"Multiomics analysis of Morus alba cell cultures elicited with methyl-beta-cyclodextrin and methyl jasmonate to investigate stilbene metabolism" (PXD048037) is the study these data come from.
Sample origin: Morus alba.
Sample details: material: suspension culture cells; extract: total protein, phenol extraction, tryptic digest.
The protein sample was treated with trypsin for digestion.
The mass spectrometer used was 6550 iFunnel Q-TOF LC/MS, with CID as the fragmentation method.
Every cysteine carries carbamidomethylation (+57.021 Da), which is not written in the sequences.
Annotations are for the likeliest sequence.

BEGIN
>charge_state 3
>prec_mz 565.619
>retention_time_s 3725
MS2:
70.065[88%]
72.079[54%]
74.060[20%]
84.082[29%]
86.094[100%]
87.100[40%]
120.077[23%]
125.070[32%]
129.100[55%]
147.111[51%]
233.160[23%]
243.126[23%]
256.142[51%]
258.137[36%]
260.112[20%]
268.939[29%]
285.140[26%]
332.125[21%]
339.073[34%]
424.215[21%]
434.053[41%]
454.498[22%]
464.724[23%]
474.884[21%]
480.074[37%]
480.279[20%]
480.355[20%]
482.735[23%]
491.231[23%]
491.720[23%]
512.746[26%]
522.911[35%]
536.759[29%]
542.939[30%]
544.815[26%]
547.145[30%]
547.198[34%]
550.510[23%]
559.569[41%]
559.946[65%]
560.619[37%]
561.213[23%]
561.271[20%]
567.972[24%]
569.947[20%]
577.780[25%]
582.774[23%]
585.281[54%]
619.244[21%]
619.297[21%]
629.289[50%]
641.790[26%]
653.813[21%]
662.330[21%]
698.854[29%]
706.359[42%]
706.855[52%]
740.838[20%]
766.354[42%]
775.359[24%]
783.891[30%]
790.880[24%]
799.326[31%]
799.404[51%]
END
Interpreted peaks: nothing assigned
Interpretation: no reliable match
Measured neutral mass: 1693.835 Da